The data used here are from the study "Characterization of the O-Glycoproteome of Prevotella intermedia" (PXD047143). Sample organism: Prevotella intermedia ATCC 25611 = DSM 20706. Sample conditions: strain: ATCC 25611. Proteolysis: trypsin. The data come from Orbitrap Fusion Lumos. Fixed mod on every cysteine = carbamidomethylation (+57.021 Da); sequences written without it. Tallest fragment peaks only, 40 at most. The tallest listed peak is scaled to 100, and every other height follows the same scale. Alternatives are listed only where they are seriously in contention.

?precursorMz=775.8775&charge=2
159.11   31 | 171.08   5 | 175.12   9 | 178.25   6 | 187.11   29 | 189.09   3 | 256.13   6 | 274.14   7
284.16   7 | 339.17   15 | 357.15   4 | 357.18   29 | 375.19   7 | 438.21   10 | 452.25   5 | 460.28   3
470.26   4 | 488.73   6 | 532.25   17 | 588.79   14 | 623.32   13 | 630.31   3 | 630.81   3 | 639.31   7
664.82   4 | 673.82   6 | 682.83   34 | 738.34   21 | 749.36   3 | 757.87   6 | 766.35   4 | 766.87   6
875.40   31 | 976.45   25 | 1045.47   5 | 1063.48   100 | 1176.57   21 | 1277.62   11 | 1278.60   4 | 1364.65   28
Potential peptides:
1) SVSTISTHDM[Dioxidation]ATLR [0.85]
Mods: dioxidation on M10 | Molecular formula: C62H107N19O25S | Monoisotopic mass: 1549.7406 Da | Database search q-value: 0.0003 | Observed mass: 1549.740 Da
Peak assignments:
a2: 159.11
internal ST-H2O: 171.08
y1: 175.12
b2: 187.11
internal ST: 189.09
b3-H2O: 256.13
b3: 274.14
b4-H2O: 357.18
b4: 375.19
y7^2: 438.21
b5-H2O: 470.26
y8^2: 488.73
y9^2: 532.25
y10^2: 588.79
y5: 623.32
y11-H2O^2: 630.31
y11-H2O^2 M+1: 630.81
y11^2: 639.31
y12-H2O^2: 673.82
y12^2: 682.83
y6: 738.34
parent-H2O^2: 766.87
y7: 875.40
y8: 976.45
y9-H2O: 1045.47
y9: 1063.48
y10: 1176.57
y11: 1277.62
y12: 1364.65